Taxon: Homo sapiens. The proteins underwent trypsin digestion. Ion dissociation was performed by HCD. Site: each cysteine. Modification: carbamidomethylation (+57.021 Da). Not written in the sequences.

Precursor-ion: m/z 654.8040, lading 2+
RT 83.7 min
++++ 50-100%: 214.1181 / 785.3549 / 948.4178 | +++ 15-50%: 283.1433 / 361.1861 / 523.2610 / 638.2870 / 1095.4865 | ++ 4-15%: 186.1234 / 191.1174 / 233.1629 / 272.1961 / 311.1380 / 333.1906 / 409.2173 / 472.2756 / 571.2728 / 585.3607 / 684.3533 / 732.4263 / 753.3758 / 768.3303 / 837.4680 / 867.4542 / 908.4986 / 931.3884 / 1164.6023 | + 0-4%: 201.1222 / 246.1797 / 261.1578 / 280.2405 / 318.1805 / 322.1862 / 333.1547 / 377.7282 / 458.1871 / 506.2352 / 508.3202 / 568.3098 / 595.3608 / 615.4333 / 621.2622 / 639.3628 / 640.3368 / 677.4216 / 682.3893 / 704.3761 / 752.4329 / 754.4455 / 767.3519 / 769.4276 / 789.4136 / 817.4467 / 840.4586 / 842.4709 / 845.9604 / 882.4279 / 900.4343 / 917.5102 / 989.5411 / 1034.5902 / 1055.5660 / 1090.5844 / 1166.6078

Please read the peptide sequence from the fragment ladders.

Precursor (2+) at m/z 654.8040: neutral mass 1307.593 Da.

y ions in order from the C-terminus, measured from water plus a proton (19.018):
y2 322.1862: +303.1684 = perhaps F + R (order unknown)
y3 409.2173: +87.0311 = S
y4 523.2610: +114.0437 = N
y5 638.2870: +115.0260 = D
y6 785.3549: +147.0679 = F
y7 948.4178: +163.0629 = Y
y8 1095.4865: +147.0687 = F
Delta (MH+ - last y): 213.11 = perhaps G + R, or N + V (order unknown)

b ions, from the N-terminus, starting at a proton (1.007):
b2 214.1181: +213.1108 = perhaps G + R, or N + V (order unknown)
b3 361.1861: +147.0680 = F

Together the steps give {213.1108}FYFDNS{303.1684}, with each open stretch written as its mass.

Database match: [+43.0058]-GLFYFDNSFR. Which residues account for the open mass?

213.1108: [+43.0058]-GL, 213.111 by calculation
303.1684: FR, 303.170 by calculation
The peptide's calculated mass is 1307.593 Da.

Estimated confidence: almost certain
Marked peaks: y7 at 948.4178 | y6 at 785.3549 | b2 at 214.1181 | b3 at 361.1861 | y5 at 638.2870 | y8 at 1095.4865 | y4 at 523.2610 | internal-FY-CO at 283.1433 | a3 at 333.1906 | a2 at 186.1234 | y7-NH3 at 931.3884 | internal-FY at 311.1380 | b6-H2O at 768.3303 | y3 at 409.2173 | internal-LF-CO at 233.1629 | y2 at 322.1862 | b4-H2O at 506.2352 | y5-NH3 at 621.2622 | internal-LF at 261.1578 | y6-H2O at 767.3519